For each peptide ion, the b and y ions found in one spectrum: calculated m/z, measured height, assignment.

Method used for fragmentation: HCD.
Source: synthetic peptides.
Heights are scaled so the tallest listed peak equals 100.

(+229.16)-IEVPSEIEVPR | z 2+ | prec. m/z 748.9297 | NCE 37
175.119[18] <y1>, 272.172[34] <y2>, 343.254[32] <b1>
371.240[40] <y3>, 472.297[100] <b2>, 500.283[5] <y4>
571.365[64] <b3>, 613.367[25] <y5>, 668.418[2] <b4>
742.409[3] <y6>, 755.450[6] <b5>, 829.441[5] <y7>
884.493[49] <b6>, 926.494[73] <y8>, 997.577[13] <b7>
1025.563[33] <y9>, 1126.619[35] <b8>, 1154.605[37] <y10>
1225.688[8] <b9>

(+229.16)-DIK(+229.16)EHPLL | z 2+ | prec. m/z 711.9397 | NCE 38
245.186[8] <y2>, 342.239[19] <y3>, 345.197[13] <b1>
458.281[6] <b2>, 472.794[32] <b4^2>, 479.298[3] <y4>
539.845[2] <y7^2>, 541.324[100] <b5^2>, 589.850[22] <b6^2>
646.392[24] <b7^2>, 815.539[7] <b3>, 944.582[18] <b4>
965.598[2] <y6>, 1078.682[3] <y7>, 1081.641[16] <b5>

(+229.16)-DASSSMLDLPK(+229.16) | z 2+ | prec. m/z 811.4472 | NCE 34
345.197[23] <b1>, 376.276[23] <y1>, 416.234[14] <b2>
473.328[100] <y2>, 503.266[13] <b3>, 586.413[65] <y3>
590.298[9] <b4>, 677.330[14] <b5>, 701.440[13] <y4>
808.371[20] <b6>, 814.524[9] <y5>, 921.455[12] <b7>
945.564[4] <y6>, 1032.596[3] <y7>, 1036.482[75] <b8>
1119.628[4] <y8>, 1149.566[22] <b9>, 1206.660[3] <y9>
1277.697[4] <y10>

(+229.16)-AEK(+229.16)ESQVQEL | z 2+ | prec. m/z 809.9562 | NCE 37
132.102[7] <y1>, 301.207[7] <b1>, 389.203[3] <y3>
430.250[8] <b2>, 502.295[17] <b5^2>, 566.324[100] <b6^2>
615.858[57] <b7^2>, 679.888[71] <b8^2>, 744.409[42] <b9^2>
787.508[2] <b3>, 916.550[3] <b4>, 1003.582[3] <b5>
1131.641[10] <b6>, 1189.663[2] <y8>, 1230.709[5] <b7>
1318.705[2] <y9>, 1358.768[1] <b8>

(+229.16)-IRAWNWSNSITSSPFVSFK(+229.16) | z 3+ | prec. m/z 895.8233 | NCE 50
250.181[16] <b2^2>, 285.700[3] <b3^2>, 343.254[48] <b1>
376.276[100] <y1>, 378.740[8] <b4^2>, 435.761[29] <b5^2>
499.355[23] <b2>, 523.344[37] <y2>, 528.801[13] <b6^2>
564.319[9] <y8^2>, 570.393[8] <b3>, 572.317[22] <b7^2>
610.376[61] <y3>, 629.338[25] <b8^2>, 672.854[8] <b9^2>
709.445[23] <y4>, 756.472[14] <b4>, 856.513[15] <y5>
870.515[38] <b5>, 953.566[5] <y6>, 1056.594[5] <b6>
1257.669[7] <b8>

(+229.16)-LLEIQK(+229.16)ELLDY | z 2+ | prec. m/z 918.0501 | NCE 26
343.254[6] <b1>, 456.338[4] <b2>, 585.381[7] <b3>
592.394[4] <b6^2>, 656.916[10] <b7^2>, 698.465[5] <b4>
713.458[26] <b8^2>, 770.000[47] <b9^2>, 826.524[4] <b5>
827.513[100] <b10^2>, 1009.577[4] <y6>, 1137.635[5] <y7>
1250.719[6] <y8>, 1312.824[1] <b7>, 1379.762[5] <y9>
1492.846[7] <y10>

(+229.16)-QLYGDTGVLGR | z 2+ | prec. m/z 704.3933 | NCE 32
175.119[18] <y1>, 232.140[5] <y2>, 345.224[4] <y3>
358.229[49] <b1>, 444.293[1] <y4>, 471.313[28] <b2>
501.314[5] <y5>, 602.362[100] <y6>, 634.376[16] <b3>
691.398[5] <b4>, 717.389[3] <y7>, 774.410[15] <y8>
806.425[68] <b5>, 907.472[5] <b6>, 937.474[29] <y9>
964.494[28] <b7>, 1050.558[33] <y10>, 1063.562[23] <b8>
1176.646[7] <b9>, 1233.668[8] <b10>

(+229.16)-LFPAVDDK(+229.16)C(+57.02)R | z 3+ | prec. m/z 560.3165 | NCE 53
175.119[39] <y1>, 335.150[9] <y2>, 343.254[100] <b1>
346.707[12] <y3^2>, 404.221[7] <y4^2>, 490.323[68] <b2>
546.787[2] <y7^2>, 587.375[5] <b3>, 595.313[2] <y8^2>
658.413[7] <b4>, 692.407[7] <y3>, 807.434[4] <y4>
922.461[2] <y5>, 987.535[1] <b7>, 1189.620[2] <y8>

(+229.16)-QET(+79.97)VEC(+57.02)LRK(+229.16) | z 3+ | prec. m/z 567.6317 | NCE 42
266.692[4] <y2^2>, 323.234[14] <y3^2>, 358.229[53] <b1>
376.276[100] <y1>, 403.249[67] <y4^2>, 467.771[18] <y5^2>
487.271[38] <b2>, 517.305[44] <y6^2>, 805.492[5] <y4>
934.534[6] <y5>

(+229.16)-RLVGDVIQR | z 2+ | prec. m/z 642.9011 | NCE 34
175.119[86] <y1>, 303.178[10] <y2>, 385.740[89] <b5^2>
386.271[13] <b1>, 416.262[7] <y3>, 435.274[14] <b6^2>
491.816[7] <b7^2>, 515.330[76] <y4>, 555.845[12] <b8^2>
630.357[6] <y5>, 655.445[5] <b4>, 687.378[10] <y6>
770.472[100] <b5>, 786.447[14] <y7>, 869.541[21] <b6>
899.531[29] <y8>, 982.625[13] <b7>, 1110.683[23] <b8>

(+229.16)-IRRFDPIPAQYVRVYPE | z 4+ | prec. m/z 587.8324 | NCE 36
148.060[2] <y1>, 245.113[35] <y2>, 306.522[11] <b5^3>
328.232[2] <b3^2>, 338.873[3] <b6^3>, 376.568[6] <b7^3>
408.177[2] <y3>, 408.919[6] <b8^3>, 432.598[4] <b9^3>
459.280[100] <b5^2>, 475.284[4] <b10^3>, 507.806[3] <b6^2>
564.348[13] <b7^2>, 612.874[2] <b8^2>, 614.695[17] <b13^3>
647.718[8] <b14^3>, 648.393[16] <b9^2>, 663.346[3] <y5>
702.072[14] <b15^3>, 712.422[8] <b10^2>, 762.414[6] <y6>
793.954[1] <b11^2>, 843.488[1] <b12^2>, 917.552[1] <b5>
925.478[11] <y7>, 1053.536[2] <y8>

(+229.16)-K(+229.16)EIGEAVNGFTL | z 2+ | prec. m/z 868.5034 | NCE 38
132.102[3] <y1>, 233.150[19] <y2>, 543.832[100] <b6^2>
587.428[9] <b1>, 593.366[52] <b7^2>, 650.387[64] <b8^2>
678.898[74] <b9^2>, 716.471[11] <b2>, 752.432[8] <b10^2>
802.956[3] <b11^2>, 829.555[6] <b3>, 886.576[4] <b4>
1015.619[15] <b5>, 1086.656[17] <b6>, 1185.724[8] <b7>
1299.767[5] <b8>, 1356.789[4] <b9>

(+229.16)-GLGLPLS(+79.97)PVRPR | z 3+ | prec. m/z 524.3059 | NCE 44
175.119[14] <y1>, 214.640[2] <y3^2>, 272.172[18] <y2>
287.192[10] <b1>, 312.701[21] <y5^2>, 400.276[18] <b2>
428.273[2] <y3>, 457.297[100] <b3>, 527.341[1] <y4>
570.381[58] <b4>, 624.394[4] <y5>, 780.518[1] <b6>